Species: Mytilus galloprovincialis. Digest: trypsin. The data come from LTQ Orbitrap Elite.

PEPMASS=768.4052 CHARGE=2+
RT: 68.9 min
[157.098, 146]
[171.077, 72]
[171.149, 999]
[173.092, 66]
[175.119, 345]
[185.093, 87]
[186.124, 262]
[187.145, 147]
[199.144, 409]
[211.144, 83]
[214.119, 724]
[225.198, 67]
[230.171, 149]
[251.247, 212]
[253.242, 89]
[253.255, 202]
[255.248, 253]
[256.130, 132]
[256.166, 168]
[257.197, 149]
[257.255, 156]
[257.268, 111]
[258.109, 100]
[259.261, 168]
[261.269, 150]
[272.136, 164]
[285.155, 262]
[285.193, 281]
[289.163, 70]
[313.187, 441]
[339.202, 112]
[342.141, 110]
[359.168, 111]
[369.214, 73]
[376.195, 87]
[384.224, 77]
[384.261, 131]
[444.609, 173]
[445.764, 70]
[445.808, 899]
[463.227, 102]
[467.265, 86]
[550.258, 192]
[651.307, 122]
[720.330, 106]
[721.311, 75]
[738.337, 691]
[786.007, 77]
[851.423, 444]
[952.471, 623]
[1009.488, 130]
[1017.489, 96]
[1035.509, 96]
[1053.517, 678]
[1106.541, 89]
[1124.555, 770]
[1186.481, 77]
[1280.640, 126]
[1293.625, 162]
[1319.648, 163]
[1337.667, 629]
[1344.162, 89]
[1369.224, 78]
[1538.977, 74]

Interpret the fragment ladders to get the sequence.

The precursor is at m/z 768.4052, its charge is 2+, and its neutral mass is 1534.796 Da.

y ladder, read from the C-terminal end, beginning with water plus a proton (19.018):
y1 175.119: +156.101 = R
y2 289.163: +114.044 = N
y3 376.195: +87.032 = S
y4 463.227: +87.032 = S
y5 550.258: +87.031 = S
y6 651.307: +101.049 = T
y7 738.337: +87.030 = S
y8 851.423: +113.086 = L/I
y9 952.471: +101.048 = T
y10 1053.517: +101.046 = T
y11 1124.555: +71.038 = A
y 1280.640: +156.085 = a gap that may be R, or G + V (this step gives no order)
y 1337.667: +57.027 = G
Taking the last y ion from MH+ leaves 198.14 = tentatively V + V

b ladder (N-terminus first), start = proton (1.007):
b2 199.144: +198.137 = tentatively V + V
b3 256.166: +57.022 = G
b4 313.187: +57.021 = G

b 313.187 plus y 1124.555 differs from the neutral mass plus two protons by 99.07 = V

From these steps alone: <gap 198.137>GGVATTLSTSSSNR. L stands for leucine or isoleucine, which have the same mass.

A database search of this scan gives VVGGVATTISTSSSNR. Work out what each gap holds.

- VV: calculated 198.137, observed 198.137
Its calculated mass is 1534.795 Da, and the precursor gives 1534.796.

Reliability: 0.99
Annotation: {"y1+": 175.119, "y2+": 289.163, "y3+": 376.195, "y4+": 463.227, "y5+": 550.258, "y6+": 651.307, "y7+": 738.337, "y8+": 851.423, "y9+": 952.471, "y10+": 1053.517, "y11+": 1124.555, "y13+": 1280.640, "y14+": 1337.667, "b2+": 199.144, "b3+": 256.166, "b4+": 313.187, "y2-NH3+": 272.136, "y3-NH3+": 359.168, "y7-H2O+": 720.330, "y7-NH3+": 721.311, "y10-H2O+": 1035.509, "y11-H2O+": 1106.541, "y14-H2O+": 1319.648, "a2+": 171.149, "a4+": 285.193, "int VG": 157.098, "int AT": 173.092, "int VGG": 214.119, "int GGVA": 285.155}